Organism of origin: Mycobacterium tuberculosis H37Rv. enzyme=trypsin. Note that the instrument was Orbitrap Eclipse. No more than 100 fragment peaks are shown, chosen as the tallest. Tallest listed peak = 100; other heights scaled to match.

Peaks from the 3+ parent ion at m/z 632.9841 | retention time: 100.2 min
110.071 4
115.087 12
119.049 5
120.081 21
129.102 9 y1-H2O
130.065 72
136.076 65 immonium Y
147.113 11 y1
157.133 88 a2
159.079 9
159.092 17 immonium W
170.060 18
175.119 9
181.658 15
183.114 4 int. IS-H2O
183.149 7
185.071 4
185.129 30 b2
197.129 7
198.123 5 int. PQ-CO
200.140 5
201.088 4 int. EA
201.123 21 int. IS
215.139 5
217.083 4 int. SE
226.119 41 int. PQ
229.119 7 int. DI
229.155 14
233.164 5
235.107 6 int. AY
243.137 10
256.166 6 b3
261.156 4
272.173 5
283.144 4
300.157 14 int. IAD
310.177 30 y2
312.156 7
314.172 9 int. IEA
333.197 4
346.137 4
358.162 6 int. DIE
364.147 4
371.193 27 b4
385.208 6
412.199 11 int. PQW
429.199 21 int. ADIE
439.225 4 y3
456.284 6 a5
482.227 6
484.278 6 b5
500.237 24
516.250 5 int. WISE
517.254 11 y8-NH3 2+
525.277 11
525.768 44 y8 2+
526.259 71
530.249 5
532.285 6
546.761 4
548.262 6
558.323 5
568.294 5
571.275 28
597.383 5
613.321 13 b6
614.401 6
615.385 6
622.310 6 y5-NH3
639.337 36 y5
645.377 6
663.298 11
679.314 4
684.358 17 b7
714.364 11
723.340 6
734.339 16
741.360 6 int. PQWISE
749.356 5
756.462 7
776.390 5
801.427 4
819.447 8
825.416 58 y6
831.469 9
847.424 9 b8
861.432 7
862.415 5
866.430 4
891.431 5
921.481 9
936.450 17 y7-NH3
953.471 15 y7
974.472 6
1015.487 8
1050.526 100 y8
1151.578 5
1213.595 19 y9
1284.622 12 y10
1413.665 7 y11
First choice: AIADIEAYPQWISEYK (confidence 99%)
PTMs: none
Formula: C89H129N19O27
Error: -0.0 ppm
Intensity explained: 58%
Cleavages seen: 13 of 15
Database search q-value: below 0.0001
Source protein: Conserved protein TB16.3 (TB16.3, O53519)
Species: Mycobacterium tuberculosis
Residues whose order the peaks leave open: A1-I2, I12-S13